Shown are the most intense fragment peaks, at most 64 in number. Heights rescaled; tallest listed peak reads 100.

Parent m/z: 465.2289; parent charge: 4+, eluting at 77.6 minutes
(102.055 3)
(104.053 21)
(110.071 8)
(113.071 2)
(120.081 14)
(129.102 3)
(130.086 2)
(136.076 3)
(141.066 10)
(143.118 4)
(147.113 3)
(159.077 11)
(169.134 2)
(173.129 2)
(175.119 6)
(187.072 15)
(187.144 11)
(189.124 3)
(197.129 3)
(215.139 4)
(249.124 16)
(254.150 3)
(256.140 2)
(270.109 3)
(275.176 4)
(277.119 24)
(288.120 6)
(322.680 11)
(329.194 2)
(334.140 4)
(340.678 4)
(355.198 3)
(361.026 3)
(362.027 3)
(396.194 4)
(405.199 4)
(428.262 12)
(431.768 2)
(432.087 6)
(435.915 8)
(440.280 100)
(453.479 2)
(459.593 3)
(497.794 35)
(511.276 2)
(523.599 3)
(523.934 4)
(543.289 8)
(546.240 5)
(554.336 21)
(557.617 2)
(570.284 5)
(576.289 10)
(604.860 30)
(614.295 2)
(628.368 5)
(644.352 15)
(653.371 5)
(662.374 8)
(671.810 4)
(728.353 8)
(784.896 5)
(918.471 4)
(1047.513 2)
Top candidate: MGTLIDRFDEHDGPVR
Confidence: likely
Lower-ranked matches: MGTLLDRFDEHDGPVR (long shot)
I/L variants: identical fragment masses.
Measured neutral mass: 1856.886 Da
Fragment matches, taking the likeliest candidate:
imm(E): 102.055
imm(M): 104.053
imm(H): 110.071
imm(F): 120.081
y(1): 175.119
int GPV: 254.150
int DGP: 270.109
y(6)++: 340.678
y(7)-H2O++: 396.194
y(7)++: 405.199
y(4): 428.262
y(13)+++: 523.599
y(13)+++ M+1: 523.934
y(5): 543.289
y(15)+++: 576.289
y(10)++: 614.295
y(11)++: 671.810
y(12)++: 728.353
y(13)++: 784.896

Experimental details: Sample details: organism: Phelipanche ramosa; material: seeds. The protease here was trypsin. Fragmentation by HCD; spectra measured on Orbitrap Exploris 240.